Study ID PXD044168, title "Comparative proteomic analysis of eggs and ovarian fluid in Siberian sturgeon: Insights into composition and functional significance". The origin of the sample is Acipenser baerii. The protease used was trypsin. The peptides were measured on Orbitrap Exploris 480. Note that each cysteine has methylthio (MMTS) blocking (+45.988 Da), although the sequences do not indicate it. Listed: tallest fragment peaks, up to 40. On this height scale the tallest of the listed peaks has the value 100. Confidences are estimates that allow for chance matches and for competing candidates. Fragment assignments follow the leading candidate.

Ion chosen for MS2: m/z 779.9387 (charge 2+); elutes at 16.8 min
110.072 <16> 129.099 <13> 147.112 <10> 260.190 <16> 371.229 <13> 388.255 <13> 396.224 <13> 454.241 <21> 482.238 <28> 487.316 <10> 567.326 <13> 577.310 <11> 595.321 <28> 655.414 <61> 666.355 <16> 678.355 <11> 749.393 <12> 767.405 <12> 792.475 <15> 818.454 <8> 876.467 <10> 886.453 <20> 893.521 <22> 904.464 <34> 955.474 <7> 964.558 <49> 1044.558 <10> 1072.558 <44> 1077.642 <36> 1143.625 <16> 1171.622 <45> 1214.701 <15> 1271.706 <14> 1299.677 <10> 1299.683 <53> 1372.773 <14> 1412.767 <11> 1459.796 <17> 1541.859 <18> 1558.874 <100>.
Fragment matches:
1558.874,precursor+
655.414,y6+
1299.683,b13+
964.558,y9+
1171.622,b12+
1072.558,b11+
1077.642,y10+
904.464,b9+
595.321,b6+
482.238,b5+
893.521,y8+
454.241,a5+
886.453,b9-H2O+
1459.796,y14+
1143.625,a12+
110.072,immonium H
666.355,b7+
1214.701,y11+
792.475,y7+
1372.773,y13+
567.326,a6+
388.255,y3+
371.229,y3-NH3+
396.224,internal PAVQ
767.405,b8+
749.393,b8-H2O+
577.310,b6-H2O+
1412.767,b14+
876.467,a9+
1044.558,a11+
147.112,y1+
First choice: VSTGHLATHPAVQLK
ID confidence: 0.99
Molecular formula: C69H115N21O20 | Mass error: +0.1 ppm | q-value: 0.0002